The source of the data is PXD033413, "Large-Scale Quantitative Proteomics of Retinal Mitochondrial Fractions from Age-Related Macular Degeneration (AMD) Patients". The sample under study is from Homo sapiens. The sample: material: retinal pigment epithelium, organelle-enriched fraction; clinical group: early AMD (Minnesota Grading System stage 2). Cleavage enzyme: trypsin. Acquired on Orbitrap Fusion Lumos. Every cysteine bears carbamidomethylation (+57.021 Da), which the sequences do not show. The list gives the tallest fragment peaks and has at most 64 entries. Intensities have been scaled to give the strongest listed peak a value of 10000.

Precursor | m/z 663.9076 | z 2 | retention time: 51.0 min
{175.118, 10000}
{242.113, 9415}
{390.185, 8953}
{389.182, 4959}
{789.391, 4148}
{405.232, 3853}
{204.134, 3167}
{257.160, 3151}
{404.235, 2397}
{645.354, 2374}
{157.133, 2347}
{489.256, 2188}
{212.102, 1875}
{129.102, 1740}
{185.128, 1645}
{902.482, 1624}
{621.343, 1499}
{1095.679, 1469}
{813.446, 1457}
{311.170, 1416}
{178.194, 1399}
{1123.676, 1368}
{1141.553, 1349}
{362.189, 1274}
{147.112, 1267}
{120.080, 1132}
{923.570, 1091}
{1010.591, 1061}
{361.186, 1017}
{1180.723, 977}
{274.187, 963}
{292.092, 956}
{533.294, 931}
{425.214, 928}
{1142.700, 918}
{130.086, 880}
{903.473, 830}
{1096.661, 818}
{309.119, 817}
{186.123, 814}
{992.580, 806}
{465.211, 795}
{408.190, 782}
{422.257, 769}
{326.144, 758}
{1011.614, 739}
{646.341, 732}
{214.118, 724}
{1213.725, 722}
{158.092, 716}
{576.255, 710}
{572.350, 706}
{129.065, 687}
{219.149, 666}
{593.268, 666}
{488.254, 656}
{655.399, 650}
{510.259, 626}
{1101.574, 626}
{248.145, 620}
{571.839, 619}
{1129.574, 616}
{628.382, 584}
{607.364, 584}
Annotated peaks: y1 +K 147.112 | y2 +G 204.134 | y11 1142.700 | y11++ 571.839 | y12 +A 1213.725 | y12++ 607.364 | b2 +IA 185.128 | b6 628.382 | b9 +PVV 923.570 | b10 +S 1010.591 | b11 +L 1123.676 | b12 +G 1180.723 | y1-H2O 129.102 | y1-NH3 130.086 | y2-H2O 186.123 | b8-NH3++ 404.235 | b10-H2O 992.580 | a2 157.133 | a11 1095.679 | p-NH3++ 655.399
ID: IASLSRPVVSLGK [secure, 98%]
Modifications: none
Theoretical neutral mass: 1325.8031 Da
Precursor mass error: -1.8 ppm
Intensity explained: 23%
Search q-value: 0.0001
Protein: Enoyl-CoA hydratase domain-containing protein 3, mitochondrial (ECHDC3, Q96DC8)
Precursor neutral mass: 1325.801 Da